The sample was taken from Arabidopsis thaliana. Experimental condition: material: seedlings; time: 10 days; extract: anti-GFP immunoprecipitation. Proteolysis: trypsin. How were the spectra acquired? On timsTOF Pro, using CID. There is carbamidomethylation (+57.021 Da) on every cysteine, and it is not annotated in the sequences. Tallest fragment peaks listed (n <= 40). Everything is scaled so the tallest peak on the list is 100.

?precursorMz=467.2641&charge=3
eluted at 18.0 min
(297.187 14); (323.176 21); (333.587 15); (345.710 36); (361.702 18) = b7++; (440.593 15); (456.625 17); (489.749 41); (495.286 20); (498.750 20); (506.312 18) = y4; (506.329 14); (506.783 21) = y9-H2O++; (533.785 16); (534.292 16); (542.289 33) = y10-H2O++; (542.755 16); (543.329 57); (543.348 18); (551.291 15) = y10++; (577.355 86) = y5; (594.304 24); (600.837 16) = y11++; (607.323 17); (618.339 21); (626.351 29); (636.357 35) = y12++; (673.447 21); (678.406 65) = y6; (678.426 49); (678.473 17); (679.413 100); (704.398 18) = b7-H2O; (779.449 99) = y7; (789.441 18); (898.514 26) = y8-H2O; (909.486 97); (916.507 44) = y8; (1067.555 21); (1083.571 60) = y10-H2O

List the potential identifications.
KAVANHTTAAFIR
Estimated confidence: 99%

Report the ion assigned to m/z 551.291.
The peak at m/z 551.291 comes from y10++, that is, the last 10 residues (ANHTTAAFIR), charge 2+.

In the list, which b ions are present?
b7.

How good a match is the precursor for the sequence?
Referenced to the computed m/z of 467.2650, the error is -1.9 ppm.